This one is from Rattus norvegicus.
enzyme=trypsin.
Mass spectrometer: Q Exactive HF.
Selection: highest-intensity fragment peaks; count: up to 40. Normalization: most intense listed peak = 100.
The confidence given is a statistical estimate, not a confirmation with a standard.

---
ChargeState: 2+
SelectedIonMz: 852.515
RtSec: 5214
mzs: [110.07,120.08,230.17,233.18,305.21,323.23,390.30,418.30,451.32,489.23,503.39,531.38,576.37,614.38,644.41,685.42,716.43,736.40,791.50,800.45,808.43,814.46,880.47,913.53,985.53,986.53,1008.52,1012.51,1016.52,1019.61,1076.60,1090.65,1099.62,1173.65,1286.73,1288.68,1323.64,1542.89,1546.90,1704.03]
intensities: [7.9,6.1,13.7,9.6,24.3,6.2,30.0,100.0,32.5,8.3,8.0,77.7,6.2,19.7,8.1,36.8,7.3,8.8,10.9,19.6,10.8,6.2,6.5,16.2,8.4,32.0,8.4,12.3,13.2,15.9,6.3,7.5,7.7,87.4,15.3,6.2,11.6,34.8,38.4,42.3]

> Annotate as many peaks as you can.
- 451.32: y1 +K[TMTpro]
- 614.38: y2 +Y
- 685.42: y3 +A
- 800.45: y4 +D
- 913.53: y5 +L
- 1076.60: y6 +Y
- 1173.65: y7 +P
- 1286.73: y8 +I
- 418.30: b1 +[TMTpro]-I
- 531.38: b2 +I
- 791.50: b4 +PY
- 1019.61: b6 +LD
- 1090.65: b7 +A
- 390.30: a1
- 503.39: a2
- 1704.03: parent
- 489.23: int(PYLD)
- 305.21: intact tag

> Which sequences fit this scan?
[TMTpro]-IIPYLDAYK[TMTpro]
P(correct): 99%
Next best: none

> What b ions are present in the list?
b1, b2, b4, b6 and b7.

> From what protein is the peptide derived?
Rho GTPase-activating protein 5 (Arhgap5, A6HBI5), residues 255 to 263.